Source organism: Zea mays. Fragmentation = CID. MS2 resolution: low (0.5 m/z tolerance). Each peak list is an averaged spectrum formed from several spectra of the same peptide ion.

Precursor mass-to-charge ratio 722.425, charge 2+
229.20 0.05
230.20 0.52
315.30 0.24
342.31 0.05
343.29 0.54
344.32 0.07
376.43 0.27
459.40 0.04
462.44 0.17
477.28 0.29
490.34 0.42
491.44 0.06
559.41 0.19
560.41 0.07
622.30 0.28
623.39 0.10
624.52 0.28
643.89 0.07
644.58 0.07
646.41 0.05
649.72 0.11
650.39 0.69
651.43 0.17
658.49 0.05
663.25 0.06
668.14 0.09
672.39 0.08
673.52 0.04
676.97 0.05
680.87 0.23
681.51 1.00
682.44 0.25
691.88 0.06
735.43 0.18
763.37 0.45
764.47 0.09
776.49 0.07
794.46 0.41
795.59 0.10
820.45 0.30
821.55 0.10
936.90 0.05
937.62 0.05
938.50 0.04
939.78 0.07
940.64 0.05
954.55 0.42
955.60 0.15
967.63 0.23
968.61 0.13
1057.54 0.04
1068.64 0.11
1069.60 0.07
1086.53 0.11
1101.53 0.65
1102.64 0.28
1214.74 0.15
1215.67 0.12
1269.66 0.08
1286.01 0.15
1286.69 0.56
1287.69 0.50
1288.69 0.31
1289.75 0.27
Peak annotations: y1 +K[TMT6plex] 376.43, y2 +T 477.28, y3 +F 624.52, y4 +G 681.51, y5 +I 794.46, y6 +C[Carbamidomethyl] 954.55, y7 +F 1101.53, b1 +[TMT6plex]-L 343.29, b2 +F 490.34, b3 +C[Carbamidomethyl] 650.39, b4 +I 763.37, b5 +G 820.45, b6 +F 967.63, b7 +T 1068.64, y2-H2O 459.40, y5-H2O 776.49, y6-NH3 937.62, a1 315.30, a2 462.44, a3 622.30, a4 735.43, b2+i 491.44, b3+i 651.43, y4+i 682.44, b4+i 764.47, y5+i 795.59, b5+i 821.55, y6+i 955.60, b6+i 968.61, b7+i 1069.60, y7+i 1102.64
Call: [TMT6plex]-LFC[Carbamidomethyl]IGFTK[TMT6plex]
Confidence: almost certain, 99%
Other contenders: none in contention
Mods: a TMT 6/10/11-plex tag on the N-terminus, carbamidomethylation on C3 and a TMT 6/10/11-plex tag on K8
Elemental formula: C63[13C]8H112N12[15N]2O15S
Cleavages seen: 7 of 7
Order not shown by the fragments: none